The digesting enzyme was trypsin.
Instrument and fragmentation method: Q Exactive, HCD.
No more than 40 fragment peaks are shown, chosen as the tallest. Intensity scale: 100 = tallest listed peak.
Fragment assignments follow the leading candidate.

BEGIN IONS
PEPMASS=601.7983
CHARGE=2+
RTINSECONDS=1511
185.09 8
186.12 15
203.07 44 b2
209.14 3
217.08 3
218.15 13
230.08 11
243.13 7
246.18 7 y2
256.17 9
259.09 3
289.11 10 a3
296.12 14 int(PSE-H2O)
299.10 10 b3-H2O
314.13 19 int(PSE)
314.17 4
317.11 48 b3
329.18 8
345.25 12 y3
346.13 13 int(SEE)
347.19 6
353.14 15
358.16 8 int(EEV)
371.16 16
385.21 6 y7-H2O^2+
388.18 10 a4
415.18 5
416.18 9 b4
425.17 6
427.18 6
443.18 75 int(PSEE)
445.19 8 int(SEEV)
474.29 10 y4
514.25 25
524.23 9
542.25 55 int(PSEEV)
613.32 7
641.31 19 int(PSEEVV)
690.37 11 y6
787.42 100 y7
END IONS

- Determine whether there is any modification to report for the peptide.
  No, none to report.

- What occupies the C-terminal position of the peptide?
  Lysine, K.

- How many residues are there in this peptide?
  11 residues in total.

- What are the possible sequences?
  1. SDNVPSEEVVK, probability 99%

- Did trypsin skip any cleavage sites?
  None.

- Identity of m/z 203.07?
  Identity of m/z 203.07: b2 - the first 2 residues (SD), charge 1+.

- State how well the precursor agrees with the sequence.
  Theoretical m/z = 601.7986, thus error = -0.5 ppm.

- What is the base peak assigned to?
  The ion at m/z 787.42 is y7, corresponding to the last 7 residues (PSEEVVK), charge 1+.